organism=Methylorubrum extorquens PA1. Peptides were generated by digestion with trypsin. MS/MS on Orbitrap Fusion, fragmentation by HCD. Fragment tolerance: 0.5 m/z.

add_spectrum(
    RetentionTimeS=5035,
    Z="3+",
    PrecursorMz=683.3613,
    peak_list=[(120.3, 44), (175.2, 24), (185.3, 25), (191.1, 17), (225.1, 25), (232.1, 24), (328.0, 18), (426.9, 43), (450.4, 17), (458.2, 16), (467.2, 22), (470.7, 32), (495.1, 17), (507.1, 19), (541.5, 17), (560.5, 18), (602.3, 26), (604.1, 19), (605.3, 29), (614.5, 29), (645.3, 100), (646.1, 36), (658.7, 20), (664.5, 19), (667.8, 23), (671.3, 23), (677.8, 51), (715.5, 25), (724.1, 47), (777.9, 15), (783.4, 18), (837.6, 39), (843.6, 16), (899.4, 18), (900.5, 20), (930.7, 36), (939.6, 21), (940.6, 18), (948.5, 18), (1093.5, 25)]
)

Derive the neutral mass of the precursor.
(m/z − 1.00728) × 3 = 2047.062 Da.

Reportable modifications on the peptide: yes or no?
No, nothing to report.

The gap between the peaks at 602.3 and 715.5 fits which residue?
Observed difference: 113.2. Matching residue: leucine or isoleucine (L/I). Residue mass: 113.1.

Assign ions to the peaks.
175.2 is y1; 426.9 is y12 3+ or y7 2+; 450.4 is b8 2+; 458.2 is b3; 602.3 is y5; 604.1 is y11 2+; 645.3 is y17 3+; 658.7 is b12-H2O 2+; 667.8 is b12 2+; 677.8 is precursor-H2O 3+; 715.5 is y6; 724.1 is b13 2+; 899.4 is b8; 939.6 is y8

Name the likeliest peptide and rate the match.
{"DWREALAGPISHLVEQAR": 0.99}

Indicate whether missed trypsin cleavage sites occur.
n = 1; after R3.